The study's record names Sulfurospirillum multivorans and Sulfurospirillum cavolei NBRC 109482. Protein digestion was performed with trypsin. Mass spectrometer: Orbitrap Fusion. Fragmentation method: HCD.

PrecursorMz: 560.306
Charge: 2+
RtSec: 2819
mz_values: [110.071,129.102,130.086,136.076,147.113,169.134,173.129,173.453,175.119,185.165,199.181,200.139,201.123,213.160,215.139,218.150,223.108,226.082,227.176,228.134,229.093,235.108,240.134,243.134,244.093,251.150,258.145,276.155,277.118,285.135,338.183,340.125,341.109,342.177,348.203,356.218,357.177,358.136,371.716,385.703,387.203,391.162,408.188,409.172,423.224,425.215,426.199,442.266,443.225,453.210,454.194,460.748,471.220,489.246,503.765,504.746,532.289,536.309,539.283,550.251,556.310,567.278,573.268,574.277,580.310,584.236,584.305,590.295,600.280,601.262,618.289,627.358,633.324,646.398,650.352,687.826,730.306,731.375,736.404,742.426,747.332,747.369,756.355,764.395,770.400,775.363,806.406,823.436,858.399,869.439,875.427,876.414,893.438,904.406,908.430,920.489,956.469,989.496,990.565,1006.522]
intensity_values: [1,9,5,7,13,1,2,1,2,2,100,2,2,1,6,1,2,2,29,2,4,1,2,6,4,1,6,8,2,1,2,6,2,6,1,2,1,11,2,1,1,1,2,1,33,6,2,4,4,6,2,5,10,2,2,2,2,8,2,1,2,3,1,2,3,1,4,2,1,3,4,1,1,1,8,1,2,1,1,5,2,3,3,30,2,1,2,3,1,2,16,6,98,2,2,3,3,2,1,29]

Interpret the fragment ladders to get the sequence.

Precursor m/z = 560.306, charge = 2+, neutral mass = 1118.597 Da.

Stepping through the y ions from the C-terminus, beginning from water plus a proton (19.018):
y1 147.113: +128.095 = K
y2 276.155: +129.042 = E
y3 423.224: +147.069 = F
y4 536.309: +113.085 = L/I
y5 650.352: +114.043 = N
y6 764.395: +114.043 = N
y7 893.438: +129.043 = E
y8 1006.522: +113.084 = L/I
From the last y ion to the whole peptide (MH+): 113.08 = L/I

b series read N-terminus first; origin at a proton (1.007):
b2 227.176: +226.169 = a mass that would fit L/I + L/I
b3 356.218: +129.042 = E
b5 584.305: +228.087 = a gap that could be M + P, or N + N

The match is the peptide LLENNIFEK. Its calculated mass is 1118.597 Da. The steps do not tell L from I, so the letters chosen there are not shown by the ladders.

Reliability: 0.99
Peaks accounted for:
| m/z | ion |
|---|---|
| 129.102 | y1-H2O |
| 130.086 | y1-NH3 |
| 147.113 | y1 |
| 199.181 | a2 |
| 200.139 | int. NI-CO |
| 215.139 | int. LE-CO |
| 226.082 | int. EN-H2O |
| 227.176 | b2 |
| 228.134 | int. NI |
| 229.093 | int. NN |
| 243.134 | int. LE |
| 244.093 | int. EN |
| 258.145 | y2-H2O |
| 276.155 | y2 |
| 277.118 | int. FE |
| 340.125 | int. ENN-H2O |
| 342.177 | int. NNI |
| 356.218 | b3 |
| 357.177 | int. LEN |
| 358.136 | int. ENN |
| 423.224 | y3 |
| 471.220 | int. LENN |
| 489.246 | int. NNIF |
| 503.765 | y8^2 |
| 536.309 | y4 |
| 556.310 | a5 |
| 567.278 | b5-NH3 |
| 584.305 | b5 |
| 633.324 | y5-NH3 |
| 650.352 | y5 |
| 747.369 | y6-NH3 |
| 764.395 | y6 |
| 875.427 | y7-H2O |
| 876.414 | y7-NH3 |
| 893.438 | y7 |
| 956.469 | b8-NH3 |
| 989.496 | y8-NH3 |
| 1006.522 | y8 |
Likely interfering peptide: LSHIEPEMPLHFTK, 3+, precursor 560.29. Ions: b2 201.123, b3 338.183, y4 532.289, b5 580.310, y6 742.426, b7 806.406